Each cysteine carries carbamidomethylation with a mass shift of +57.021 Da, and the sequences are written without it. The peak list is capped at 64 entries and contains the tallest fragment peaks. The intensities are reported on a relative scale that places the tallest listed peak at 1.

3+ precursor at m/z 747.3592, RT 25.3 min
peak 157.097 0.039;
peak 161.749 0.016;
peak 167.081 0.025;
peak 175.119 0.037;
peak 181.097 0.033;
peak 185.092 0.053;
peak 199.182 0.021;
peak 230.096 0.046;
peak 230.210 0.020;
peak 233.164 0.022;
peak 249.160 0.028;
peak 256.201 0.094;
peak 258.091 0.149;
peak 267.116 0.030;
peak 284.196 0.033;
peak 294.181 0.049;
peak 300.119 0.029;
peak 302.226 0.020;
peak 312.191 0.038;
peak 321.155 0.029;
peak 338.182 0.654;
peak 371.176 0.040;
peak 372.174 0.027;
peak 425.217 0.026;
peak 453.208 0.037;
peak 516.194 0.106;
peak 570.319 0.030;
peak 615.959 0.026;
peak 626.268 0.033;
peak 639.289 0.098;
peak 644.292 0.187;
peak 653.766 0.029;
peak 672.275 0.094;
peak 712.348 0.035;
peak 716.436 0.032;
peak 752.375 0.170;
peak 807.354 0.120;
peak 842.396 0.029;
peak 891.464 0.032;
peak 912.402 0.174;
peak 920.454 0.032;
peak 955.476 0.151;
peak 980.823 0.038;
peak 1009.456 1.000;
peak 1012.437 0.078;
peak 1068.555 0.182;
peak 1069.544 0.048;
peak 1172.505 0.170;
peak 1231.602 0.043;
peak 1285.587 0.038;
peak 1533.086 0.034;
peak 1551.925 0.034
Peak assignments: 1009.456 = y7; 338.182 = y2; 644.292 = b6; 1068.555 = b10; 912.402 = y6; 1172.505 = y8; 752.375 = y5; 955.476 = b9; 258.091 = int PC; 516.194 = b5; 639.289 = y4; 672.275 = int PCLWD; 185.092 = b2; 294.181 = int PTI-H2O; 1069.544 = b10+i; 230.096 = int PC-CO; 371.176 = b7²⁺; 157.097 = a2; 1285.587 = y9; 312.191 = int PTI; 453.208 = y3; 175.119 = y1; 626.268 = b6-H2O; 842.396 = b8; 321.155 = y2-NH3; 300.119 = b3; 167.081 = b2-H2O
Rank 1: PSDSEKPTIIYPCLWDYR (99%)
Modifications: only the fixed ones | Chemical formula: C102H150N24O31S | Calculated mass: 2239.0620 Da | Cleavages seen: 15 of 17 | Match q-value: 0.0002 | Precursor neutral mass: 2239.056 Da | Order not shown by the fragments: P1-S2, S4-E5

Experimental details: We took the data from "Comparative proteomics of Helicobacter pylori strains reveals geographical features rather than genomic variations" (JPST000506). Experimental condition: organism: Helicobacter pylori. The protein sample was treated with trypsin for digestion.